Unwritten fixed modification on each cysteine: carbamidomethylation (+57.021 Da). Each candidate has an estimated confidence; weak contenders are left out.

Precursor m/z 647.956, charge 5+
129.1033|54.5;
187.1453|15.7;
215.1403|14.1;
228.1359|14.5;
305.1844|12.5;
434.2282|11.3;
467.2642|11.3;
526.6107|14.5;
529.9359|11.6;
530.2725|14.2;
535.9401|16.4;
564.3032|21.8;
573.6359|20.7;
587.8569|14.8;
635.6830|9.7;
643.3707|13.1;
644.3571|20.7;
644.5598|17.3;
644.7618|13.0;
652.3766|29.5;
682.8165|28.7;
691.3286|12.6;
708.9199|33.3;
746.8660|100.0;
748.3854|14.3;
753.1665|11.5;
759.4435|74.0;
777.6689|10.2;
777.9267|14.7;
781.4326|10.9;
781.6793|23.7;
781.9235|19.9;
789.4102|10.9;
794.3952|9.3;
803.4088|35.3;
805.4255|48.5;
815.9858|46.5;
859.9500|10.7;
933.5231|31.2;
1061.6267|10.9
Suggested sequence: LNADGRSYRSEDKILTIEIKKGWKEGTK 0.99
Mods: none
Chemical formula: C142H235N41O45
Matched intensity: 77%
Bond coverage: 13 of 27
Organism: Homo sapiens
Order not shown by the fragments: L1-N2, A3-D12, G22-K24, G26-K28
Matched peaks: y1-H2O = 129.1033, internal-LT-CO = 187.1453, internal-LT = 215.1403, b2 = 228.1359, y3 = 305.1844, y4 = 434.2282, y8++ = 467.2642, b14+++ = 535.9401, b15+++ = 573.6359, y10++ = 587.8569, y11-H2O++ = 643.3707, parent-H2O^5 = 644.3571, parent-NH3^5 = 644.5598, parent-NH3^5 13C = 644.7618, y11++ = 652.3766, b12++ = 682.8165, y12++ = 708.9199, b13++ = 746.8660, y13++ = 759.4435, b14++ = 803.4088, y7 = 805.4255, y14++ = 815.9858, b15++ = 859.9500, y8 = 933.5231, y9 = 1061.6267

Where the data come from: Sample organism: Homo sapiens. Peptides were generated by digestion with trypsin. Fragment ions were generated by HCD.